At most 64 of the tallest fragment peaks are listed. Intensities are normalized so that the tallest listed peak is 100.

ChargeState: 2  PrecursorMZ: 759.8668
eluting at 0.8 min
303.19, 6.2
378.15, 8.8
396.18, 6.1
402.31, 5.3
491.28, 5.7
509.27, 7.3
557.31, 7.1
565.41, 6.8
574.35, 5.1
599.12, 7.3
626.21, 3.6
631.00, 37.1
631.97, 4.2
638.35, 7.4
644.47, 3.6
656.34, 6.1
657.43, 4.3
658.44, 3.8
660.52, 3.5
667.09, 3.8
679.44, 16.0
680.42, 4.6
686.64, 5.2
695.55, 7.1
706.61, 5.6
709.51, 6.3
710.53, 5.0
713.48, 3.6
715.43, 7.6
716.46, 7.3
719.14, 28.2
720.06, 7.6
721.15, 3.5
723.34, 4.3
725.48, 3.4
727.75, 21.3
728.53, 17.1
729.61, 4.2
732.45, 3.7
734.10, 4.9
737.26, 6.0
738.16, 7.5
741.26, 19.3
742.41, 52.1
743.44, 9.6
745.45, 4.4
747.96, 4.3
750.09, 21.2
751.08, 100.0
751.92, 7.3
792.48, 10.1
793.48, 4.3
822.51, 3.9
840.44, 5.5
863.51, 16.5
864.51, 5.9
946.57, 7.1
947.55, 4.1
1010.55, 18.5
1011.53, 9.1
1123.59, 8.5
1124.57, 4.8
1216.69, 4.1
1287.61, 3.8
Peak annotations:
* 751.08 = precursor-H2O 2+
* 631.00 = y11 2+
* 1010.55 = y9
* 863.51 = y8
* 679.44 = y6
* 792.48 = y7
* 1011.53 = y9 iso1
* 378.15 = b3-H2O
* 1123.59 = y10
* 638.35 = b5-H2O
* 509.27 = b4
* 565.41 = y5
* 303.19 = y3
* 656.34 = b5
* 396.18 = b3
* 864.51 = y8 iso1
* 491.28 = b4-H2O
* 840.44 = b7
* 402.31 = y4
* 1124.57 = y10 iso1
* 680.42 = y6 iso1
* 793.48 = y7 iso1
* 1216.69 = b10
* 822.51 = b7-H2O
* 1287.61 = b11
Candidates:
1. EEHLM(ox)ALNYVAGR - near certain
Formula: C65H103N19O21S; Calculated mass: 1517.7297 Da; Precursor mass error: -7.0 ppm; Backbone bonds with an ion: 10 of 12; Neutral mass: 1517.719 Da; Residues the ladder does not order: G12-R13

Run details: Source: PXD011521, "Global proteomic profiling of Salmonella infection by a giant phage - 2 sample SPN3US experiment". The peptides result from digestion with trypsin. MS used: LTQ Orbitrap Velos. Low-resolution MS/MS; allow 0.5 m/z on fragment masses.